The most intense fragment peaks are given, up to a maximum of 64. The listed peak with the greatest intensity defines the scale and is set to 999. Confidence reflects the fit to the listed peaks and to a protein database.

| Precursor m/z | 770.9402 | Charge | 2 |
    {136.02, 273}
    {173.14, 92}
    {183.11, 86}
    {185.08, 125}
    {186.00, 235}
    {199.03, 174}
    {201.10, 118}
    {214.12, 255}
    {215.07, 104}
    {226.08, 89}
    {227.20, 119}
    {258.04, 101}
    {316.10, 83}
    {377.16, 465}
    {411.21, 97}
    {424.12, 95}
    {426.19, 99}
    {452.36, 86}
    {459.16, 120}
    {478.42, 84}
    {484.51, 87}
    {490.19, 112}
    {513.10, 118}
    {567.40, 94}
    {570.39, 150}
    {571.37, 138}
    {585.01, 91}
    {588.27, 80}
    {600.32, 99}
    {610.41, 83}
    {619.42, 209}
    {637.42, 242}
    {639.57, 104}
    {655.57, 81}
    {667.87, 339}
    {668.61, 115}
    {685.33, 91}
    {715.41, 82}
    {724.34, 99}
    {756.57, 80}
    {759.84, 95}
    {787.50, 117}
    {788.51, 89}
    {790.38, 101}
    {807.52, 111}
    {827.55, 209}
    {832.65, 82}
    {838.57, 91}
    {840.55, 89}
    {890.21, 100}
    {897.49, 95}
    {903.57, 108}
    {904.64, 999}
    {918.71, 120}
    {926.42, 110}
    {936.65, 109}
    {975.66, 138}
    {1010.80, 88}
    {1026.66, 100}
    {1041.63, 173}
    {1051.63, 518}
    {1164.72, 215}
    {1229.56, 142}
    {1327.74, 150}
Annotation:
185.08 → y1
411.21 → y3
807.52 → y7
904.64 → y8
1051.63 → y9
1164.72 → y10
1327.74 → y11
214.12 → b2
377.16 → b3
490.19 → b4
619.42 → y5-H2O or b5-H2O
637.42 → y5 or b5
136.02 → imm Y
Assignment: NVYLFPGIPELLR(+10)
Posterior probability: 99%
PTMs: a heavy SILAC label on R13; Theoretical neutral mass: 1539.8689 Da; Mass error: -2.0 ppm; Cleavages seen: 7 of 12; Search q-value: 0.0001; Precursor neutral mass: 1539.866 Da; Residues the ladder does not order: N1-V2, G7-E10

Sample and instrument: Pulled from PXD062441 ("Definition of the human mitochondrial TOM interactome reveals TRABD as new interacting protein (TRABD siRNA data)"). Sample organism: Homo sapiens. Conditions of this sample: strain: HEK293 Flp-In T-REx; material: whole cell lysate; medium: SILAC DMEM high glucose with 10% dialyzed FBS; time: 72 h after siRNA transfection; silac mix: TRABD siRNA versus non-targeting siRNA. Digested with trypsin. Instrument: Orbitrap Ascend (fragmentation by HCD). MS2 resolution: low (0.5 m/z tolerance).